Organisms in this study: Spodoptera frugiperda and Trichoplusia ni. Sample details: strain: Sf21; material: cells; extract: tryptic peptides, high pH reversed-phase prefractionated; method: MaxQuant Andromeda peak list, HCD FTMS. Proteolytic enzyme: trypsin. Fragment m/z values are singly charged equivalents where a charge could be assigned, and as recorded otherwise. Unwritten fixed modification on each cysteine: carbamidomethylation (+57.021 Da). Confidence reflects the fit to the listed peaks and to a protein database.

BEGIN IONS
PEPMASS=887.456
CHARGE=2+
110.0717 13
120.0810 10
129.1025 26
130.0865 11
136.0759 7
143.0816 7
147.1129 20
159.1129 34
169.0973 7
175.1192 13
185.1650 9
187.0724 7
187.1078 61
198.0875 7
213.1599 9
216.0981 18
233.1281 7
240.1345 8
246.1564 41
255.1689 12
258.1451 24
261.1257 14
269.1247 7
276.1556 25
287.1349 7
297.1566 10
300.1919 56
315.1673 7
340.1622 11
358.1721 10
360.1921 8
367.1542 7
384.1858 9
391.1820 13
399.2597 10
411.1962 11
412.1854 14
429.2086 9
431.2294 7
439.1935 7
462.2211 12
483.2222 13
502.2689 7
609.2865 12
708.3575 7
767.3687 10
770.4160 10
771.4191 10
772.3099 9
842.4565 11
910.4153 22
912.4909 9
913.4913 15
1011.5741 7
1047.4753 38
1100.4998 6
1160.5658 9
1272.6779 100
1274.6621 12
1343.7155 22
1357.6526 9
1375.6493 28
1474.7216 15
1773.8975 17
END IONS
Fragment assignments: 147.1129 (y1 +K) | 276.1556 (y2 +E) | 391.1820 (y3 +D) | 462.2211 (y4 +A) | 609.2865 (y5 +F) | 708.3575 (y6 +V) | 910.4153 (y8 +SD) | 1047.4753 (y9 +H) | 1160.5658 (y10 +I) | 1375.6493 (y12 +TN) | 1474.7216 (y13 +V) | 187.1078 (b2 +SV) | 300.1919 (b3 +I) | 399.2597 (b4 +V) | 129.1025 (y1-H2O) | 130.0865 (y1-NH3) | 258.1451 (y2-H2O) | 169.0973 (b2-H2O) | 159.1129 (a2) | 1773.8975 (precursor) | 185.1650 (int. VI-CO) | 187.0724 (int. AD) | 198.0875 (int. TN-H2O) | 213.1599 (int. VI) | 216.0981 (int. TN) | 297.1566 (int. VTN-H2O) | 315.1673 (int. VTN) | 439.1935 (int. HSDV) | 110.0717 (immonium H) | 120.0810 (immonium F)
Peptide: SVIVTNIHSDVFADEK
Probability correct: 99%
Also possible: nothing close
Modifications: none | Molecular formula: C78H124N20O27 | Backbone bonds with an ion: 12 of 15 | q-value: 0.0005 | Source protein: Protein sarah (LOC118276110, A0A2H1VCF1) | Protein positions: 52-67 | Protein's organism: Spodoptera frugiperda | Measured neutral mass: 1772.897 Da | Residues the ladder does not order: S1-V2, T5-N6, S9-D10